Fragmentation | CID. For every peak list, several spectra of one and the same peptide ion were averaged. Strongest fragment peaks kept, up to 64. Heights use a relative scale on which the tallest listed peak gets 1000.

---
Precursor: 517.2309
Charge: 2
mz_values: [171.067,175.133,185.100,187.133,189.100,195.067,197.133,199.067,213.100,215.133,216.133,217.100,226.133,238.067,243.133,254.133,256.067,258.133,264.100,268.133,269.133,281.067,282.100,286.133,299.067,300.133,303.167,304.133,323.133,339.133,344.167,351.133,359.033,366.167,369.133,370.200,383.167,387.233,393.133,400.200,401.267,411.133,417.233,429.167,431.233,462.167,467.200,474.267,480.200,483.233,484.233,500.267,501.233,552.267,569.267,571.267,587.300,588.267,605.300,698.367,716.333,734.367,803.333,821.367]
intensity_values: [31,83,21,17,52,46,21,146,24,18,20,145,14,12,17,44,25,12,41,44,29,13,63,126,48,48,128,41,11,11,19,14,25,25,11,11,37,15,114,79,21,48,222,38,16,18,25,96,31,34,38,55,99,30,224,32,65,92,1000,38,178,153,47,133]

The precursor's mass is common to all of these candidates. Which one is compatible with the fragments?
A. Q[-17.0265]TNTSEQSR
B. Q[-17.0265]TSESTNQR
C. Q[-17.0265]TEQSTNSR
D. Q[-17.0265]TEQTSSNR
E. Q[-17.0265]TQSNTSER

B; Q[-17.0265]TSESTNQR. Ion types: b and y; matched: 1 for A, 6 for B, 1 for C, 1 for D and 1 for E.

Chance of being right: 0.99
Peak labels: 605.300 y5, 417.233 y3, 716.333 y6-H2O, 734.367 y6, 821.367 y7, 303.167 y2, 501.233 y4-NH3, 588.267 y5-NH3, 400.200 y3-NH3, 587.300 y5-H2O, 282.100 b3-H2O, 500.267 y4-H2O, 803.333 y7-H2O, 429.167 b4, 185.100 a2